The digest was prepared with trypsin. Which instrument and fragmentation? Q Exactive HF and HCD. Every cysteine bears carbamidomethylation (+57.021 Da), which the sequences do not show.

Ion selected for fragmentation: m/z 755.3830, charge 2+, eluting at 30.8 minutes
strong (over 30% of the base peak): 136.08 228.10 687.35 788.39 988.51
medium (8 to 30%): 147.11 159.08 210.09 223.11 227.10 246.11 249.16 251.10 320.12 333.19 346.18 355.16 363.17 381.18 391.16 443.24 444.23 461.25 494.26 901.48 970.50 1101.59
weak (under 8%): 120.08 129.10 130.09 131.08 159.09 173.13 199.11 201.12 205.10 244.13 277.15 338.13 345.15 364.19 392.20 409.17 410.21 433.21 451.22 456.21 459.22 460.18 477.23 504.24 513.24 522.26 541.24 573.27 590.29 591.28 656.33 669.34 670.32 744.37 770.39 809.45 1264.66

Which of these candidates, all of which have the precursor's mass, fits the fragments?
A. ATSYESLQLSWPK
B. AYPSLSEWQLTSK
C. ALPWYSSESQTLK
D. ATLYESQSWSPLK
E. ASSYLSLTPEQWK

Best fit: E
Matched b and y ions by option: 2 for A, 1 for B, 1 for C, 2 for D and 14 for E.

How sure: 0.99
Explained peaks: 129.10 -> y1-H2O, 130.09 -> y1-NH3, 131.08 -> a2, 136.08 -> immonium Y, 147.11 -> y1, 159.08 -> b2, 159.09 -> immonium W, 173.13 -> LS-CO internal, 199.11 -> TP internal, 201.12 -> LS internal, 223.11 -> SY-CO internal, 227.10 -> PE internal, 228.10 -> b3-H2O, 246.11 -> b3, 249.16 -> YL-CO internal, 251.10 -> SY internal, 277.15 -> YL internal, 320.12 -> SSY-H2O internal, 333.19 -> y2, 338.13 -> SSY internal, 355.16 -> PEQ internal, 381.18 -> a4, 391.16 -> b4-H2O, 409.17 -> b4, 443.24 -> y3-H2O, 444.23 -> y3-NH3, 451.22 -> SSYL internal, 456.21 -> TPEQ internal, 461.25 -> y3, 494.26 -> a5, 504.24 -> b5-H2O, 522.26 -> b5, 541.24 -> PEQW internal, 573.27 -> y4-NH3, 590.29 -> y4, 591.28 -> b6-H2O, 669.34 -> y5-H2O, 670.32 -> y5-NH3, 687.35 -> y5, 788.39 -> y6, 901.48 -> y7, 970.50 -> y8-H2O, 988.51 -> y8, 1101.59 -> y9, 1264.66 -> y10